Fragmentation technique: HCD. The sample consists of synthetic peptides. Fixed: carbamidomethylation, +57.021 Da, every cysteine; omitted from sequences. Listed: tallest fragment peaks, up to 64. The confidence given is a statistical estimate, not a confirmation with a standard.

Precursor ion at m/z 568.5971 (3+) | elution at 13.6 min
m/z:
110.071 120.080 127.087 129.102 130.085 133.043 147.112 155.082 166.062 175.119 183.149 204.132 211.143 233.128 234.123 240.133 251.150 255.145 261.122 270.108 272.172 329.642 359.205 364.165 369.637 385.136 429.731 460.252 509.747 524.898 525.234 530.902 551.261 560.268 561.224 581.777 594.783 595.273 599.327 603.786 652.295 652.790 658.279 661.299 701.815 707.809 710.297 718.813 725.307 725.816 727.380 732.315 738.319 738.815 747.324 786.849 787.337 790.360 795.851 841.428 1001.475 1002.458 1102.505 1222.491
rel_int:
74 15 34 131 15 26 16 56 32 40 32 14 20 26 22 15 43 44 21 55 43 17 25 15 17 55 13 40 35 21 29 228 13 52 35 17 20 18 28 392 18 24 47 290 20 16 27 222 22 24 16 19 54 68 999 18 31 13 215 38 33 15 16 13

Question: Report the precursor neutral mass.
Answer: Neutral mass = 3 × (m/z − 1.00728) = 1702.769 Da.

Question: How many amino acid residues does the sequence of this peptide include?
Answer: Number of residues: 15.

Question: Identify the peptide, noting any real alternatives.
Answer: IPGDDSTCNQRTSPR
Confidence: 99%
Could also be: none in contention

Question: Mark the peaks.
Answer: 127.087 = internal PG-CO, 133.043 = Imm-C(cam), 155.082 = internal PG, 175.119 = y1+, 183.149 = a2+, 211.143 = b2+, 255.145 = y2-NH3+, 270.108 = internal PGD, 272.172 = y2+, 359.205 = y3+, 385.136 = internal PGDD, 429.731 = y7++, 460.252 = y4+, 509.747 = y8++, 530.902 = y14+++, 551.261 = y9-H2O++, 560.268 = y9++, 594.783 = y10-H2O++, 595.273 = y10-NH3++, 599.327 = y5-NH3+, 603.786 = y10++, 652.295 = y11-H2O++, 652.790 = y11-NH3++, 661.299 = y11++, 707.809 = b13-H2O++, 710.297 = y12-NH3++, 718.813 = y12++, 727.380 = y6-NH3+, 738.319 = y13-H2O++, 738.815 = y13-NH3++, 747.324 = y13++, 786.849 = y14-H2O++, 787.337 = y14-NH3++, 795.851 = y14++, 841.428 = y7-NH3+, 1102.505 = y9-NH3+